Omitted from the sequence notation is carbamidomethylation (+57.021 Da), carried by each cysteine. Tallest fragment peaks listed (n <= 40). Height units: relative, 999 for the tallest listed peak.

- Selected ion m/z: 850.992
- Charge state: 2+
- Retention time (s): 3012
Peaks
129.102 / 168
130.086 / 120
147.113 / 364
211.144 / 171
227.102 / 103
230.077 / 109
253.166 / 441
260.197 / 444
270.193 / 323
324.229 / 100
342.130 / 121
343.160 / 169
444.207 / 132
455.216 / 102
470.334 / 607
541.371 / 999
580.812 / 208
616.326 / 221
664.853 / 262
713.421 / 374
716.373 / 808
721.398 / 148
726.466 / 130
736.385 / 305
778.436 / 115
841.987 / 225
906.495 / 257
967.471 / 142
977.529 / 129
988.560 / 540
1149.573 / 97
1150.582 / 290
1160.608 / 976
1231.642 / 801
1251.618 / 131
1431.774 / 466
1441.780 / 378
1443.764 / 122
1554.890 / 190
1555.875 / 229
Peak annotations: 147.113 [y1], 260.197 [y2], 470.334 [y4], 541.371 [y5], 713.421 [y7], 1431.774 [y13], 270.193 [b2], 726.466 [b6], 988.560 [b8], 1160.608 [b10], 580.812 [b10++], 1231.642 [b11], 616.326 [b11++], 664.853 [b12++], 1441.780 [b13], 721.398 [b13++], 129.102 [y1-H2O], 130.086 [y1-NH3], 253.166 [b2-NH3], 841.987 [p-H2O++], 211.144 [internal PI], 324.229 [internal PLL]
Proposed sequence: IRPIFVFDGDAPLLK (99%)
PTMs: none | Share of listed intensity explained: 70% | Bond coverage: 8 of 14 | Measured neutral mass: 1699.969 Da | Order not shown by the fragments: I1-R2, P3-V6, F7-D8, G9-D10

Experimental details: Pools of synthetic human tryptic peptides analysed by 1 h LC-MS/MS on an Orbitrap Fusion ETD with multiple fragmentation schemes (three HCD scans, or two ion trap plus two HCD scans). Experimental condition: run type: standard. MS/MS fragmentation: HCD. Material: synthetic peptides.